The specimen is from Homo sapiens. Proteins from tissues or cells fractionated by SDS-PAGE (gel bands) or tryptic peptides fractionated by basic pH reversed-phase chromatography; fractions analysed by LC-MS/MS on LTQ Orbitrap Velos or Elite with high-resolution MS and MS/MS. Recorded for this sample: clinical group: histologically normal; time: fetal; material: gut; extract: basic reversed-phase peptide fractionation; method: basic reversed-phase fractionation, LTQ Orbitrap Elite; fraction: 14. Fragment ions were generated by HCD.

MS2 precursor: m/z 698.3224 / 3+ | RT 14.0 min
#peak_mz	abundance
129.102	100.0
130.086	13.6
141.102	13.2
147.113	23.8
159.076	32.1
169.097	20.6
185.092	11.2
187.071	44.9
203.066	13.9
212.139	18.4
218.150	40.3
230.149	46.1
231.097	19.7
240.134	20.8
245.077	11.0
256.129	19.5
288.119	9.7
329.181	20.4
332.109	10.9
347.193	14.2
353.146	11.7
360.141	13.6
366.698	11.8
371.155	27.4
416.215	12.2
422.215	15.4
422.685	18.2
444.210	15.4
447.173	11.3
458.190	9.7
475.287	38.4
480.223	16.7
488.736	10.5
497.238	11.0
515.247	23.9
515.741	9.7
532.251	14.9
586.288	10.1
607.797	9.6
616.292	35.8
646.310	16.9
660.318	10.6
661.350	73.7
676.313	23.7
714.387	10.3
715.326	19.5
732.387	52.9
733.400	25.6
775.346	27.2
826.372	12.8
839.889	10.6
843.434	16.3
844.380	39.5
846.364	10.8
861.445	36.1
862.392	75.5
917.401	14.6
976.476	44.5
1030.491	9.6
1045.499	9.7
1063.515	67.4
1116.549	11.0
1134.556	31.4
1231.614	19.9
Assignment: GETKTEESPASDEAGEKEAK
Probability: 0.99
Modified residues: none | Theoretical neutral mass: 2091.9444 Da | Precursor mass error: +0.5 ppm | Organism: Homo sapiens | Neutral mass: 2091.945 Da | Residues the ladder does not order: G1-E2, T5-E6, G15-E16
Peak annotations: 129.10 = y1-H2O; 130.09 = y1-NH3; 141.10 = int(PA-CO); 147.11 = y1; 159.08 = a2; 169.10 = int(PA); 185.09 = int(SP); 187.07 = b2; 203.07 = int(SD); 212.14 = int(TK-H2O); 218.15 = y2; 230.15 = int(TK); 231.10 = int(ET); 245.08 = int(DE); 256.13 = int(SPA); 288.12 = b3; 329.18 = y3-H2O; 332.11 = int(SDE); 347.19 = y3; 360.14 = int(TEE); 366.70 = y7^2+; 371.16 = int(PASD); 416.22 = b4; 422.22 = y8-H2O^2+; 422.69 = b8-H2O^2+; 444.21 = int(GEKE); 447.17 = int(TEES); 475.29 = y4; 480.22 = b9^2+; 488.74 = y9^2+; 515.74 = b10^2+; 532.25 = y10^2+; 616.29 = y12^2+; 646.31 = b6; 661.35 = y6; 714.39 = y7-H2O; 715.33 = y14-H2O^2+; 732.39 = y7; 775.35 = b7; 843.43 = y8-H2O; 844.38 = b8-H2O; 861.45 = y8; 862.39 = b8; 976.48 = y9; 1045.50 = y10-H2O